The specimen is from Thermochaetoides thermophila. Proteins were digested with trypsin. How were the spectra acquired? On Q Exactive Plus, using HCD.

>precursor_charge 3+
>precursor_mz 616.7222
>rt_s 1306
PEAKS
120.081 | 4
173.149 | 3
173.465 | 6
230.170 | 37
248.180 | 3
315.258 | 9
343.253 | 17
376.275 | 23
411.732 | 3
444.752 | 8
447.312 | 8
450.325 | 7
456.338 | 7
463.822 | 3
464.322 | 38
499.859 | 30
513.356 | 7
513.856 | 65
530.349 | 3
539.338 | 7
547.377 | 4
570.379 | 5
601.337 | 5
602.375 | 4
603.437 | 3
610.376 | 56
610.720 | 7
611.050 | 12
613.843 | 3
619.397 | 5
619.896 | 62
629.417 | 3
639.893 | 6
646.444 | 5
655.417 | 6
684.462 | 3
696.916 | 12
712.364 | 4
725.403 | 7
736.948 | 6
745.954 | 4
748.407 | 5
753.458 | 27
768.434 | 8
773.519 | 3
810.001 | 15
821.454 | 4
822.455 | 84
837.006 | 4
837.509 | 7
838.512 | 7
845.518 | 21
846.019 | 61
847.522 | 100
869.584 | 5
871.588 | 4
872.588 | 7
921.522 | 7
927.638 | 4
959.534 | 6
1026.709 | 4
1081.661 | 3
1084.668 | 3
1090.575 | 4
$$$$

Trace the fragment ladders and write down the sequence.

From precursor m/z 616.7222 and charge 3+, the neutral mass comes to 1847.145 Da.

y ladder (C-terminus first), start = water + proton (19.018):
y1 376.275: +357.257 = K(+229.16)
y2 539.338: +163.063 = Y
y3 610.376: +71.038 = A
y4 725.403: +115.027 = D
y5 822.455: +97.052 = P
y6 921.522: +99.067 = V
From the end of the y ladder to the whole peptide (MH+): 926.63 = a gap, left open

We read the b series from the N-terminus, starting from a proton (1.007):
b1 343.253: +342.246 = L/I with the terminal +229.16
b2 456.338: +113.085 = L/I
b3 570.379: +114.041 = N
b4 927.638: +357.259 = K(+229.16)
b5 1026.709: +99.071 = V

The peptide assignment is (tmt)-ILNK(tmt)VPDAYK(tmt), for which the calculated mass is 1847.149 Da. The masses do not tell L from I, so that choice is not read from the ladders.

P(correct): 0.99
Annotated peaks:
mz,ion
230.170,cleaved tag
315.258,a1
343.253,b1
376.275,y1
411.732,y5^2
456.338,b2
464.322,b4^2
513.856,b5^2
539.338,y2
570.379,b3
610.376,y3
610.720,p-18^3
611.050,p-17^3
619.896,b7^2
639.893,y7^2
655.417,b8^2
684.462,int. LNK(tmt)V
696.916,y8^2
725.403,y4
736.948,b9^2
753.458,y9^2
822.455,y5
921.522,y6
927.638,b4
1026.709,b5